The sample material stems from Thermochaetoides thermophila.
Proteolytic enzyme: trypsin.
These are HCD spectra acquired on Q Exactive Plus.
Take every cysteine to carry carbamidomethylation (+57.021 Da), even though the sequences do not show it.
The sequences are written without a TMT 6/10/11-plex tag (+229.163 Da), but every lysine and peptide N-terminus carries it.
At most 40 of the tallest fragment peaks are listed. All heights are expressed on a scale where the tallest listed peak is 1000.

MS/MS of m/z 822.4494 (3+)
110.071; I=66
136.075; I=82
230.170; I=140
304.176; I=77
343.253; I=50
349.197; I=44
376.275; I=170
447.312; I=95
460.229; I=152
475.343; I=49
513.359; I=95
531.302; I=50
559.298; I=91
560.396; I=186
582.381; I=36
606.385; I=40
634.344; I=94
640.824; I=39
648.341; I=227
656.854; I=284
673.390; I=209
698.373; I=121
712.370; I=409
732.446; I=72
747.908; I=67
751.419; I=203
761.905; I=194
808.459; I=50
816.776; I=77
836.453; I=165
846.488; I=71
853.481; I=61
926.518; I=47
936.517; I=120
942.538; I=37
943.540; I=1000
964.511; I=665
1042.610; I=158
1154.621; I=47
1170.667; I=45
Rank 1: LGICYQPPHQVPNGDLAK (confidence 0.99)
Modified residues: only the fixed ones | Molecular formula: C105[13C]8H179N27[15N]2O30S | Precursor mass error: -1.6 ppm | Intensity explained: 82% | Bond coverage: 13 of 17 | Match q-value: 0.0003 | Protein: Tubulin alpha chain (CTHT_0015250, G0S1Y1) | Protein positions: 353-370 | Protein's organism: Chaetomium thermophilum | Observed mass: 2464.326 Da | Order not fixed by the main ion series: G2-I3, P7-H9, G14-D15
Assigned peaks:
110.071,imm(H)
136.075,imm(Y)
230.170,whole tag
343.253,b(1)
376.275,y(1)
447.312,y(2)
460.229,QPPH internal
513.359,b(3)
559.298,PPHQV internal
560.396,y(3)
648.341,b(9)++
673.390,b(4)
712.370,b(10)++
732.446,y(5)
751.419,y(12)++
761.905,b(11)++
808.459,a(5)
816.776,prec-NH3+++
836.453,b(5)
846.488,y(6)
926.518,y(7)-NH3
936.517,a(6)
943.540,y(7)
964.511,b(6)
1042.610,y(8)
1170.667,y(9)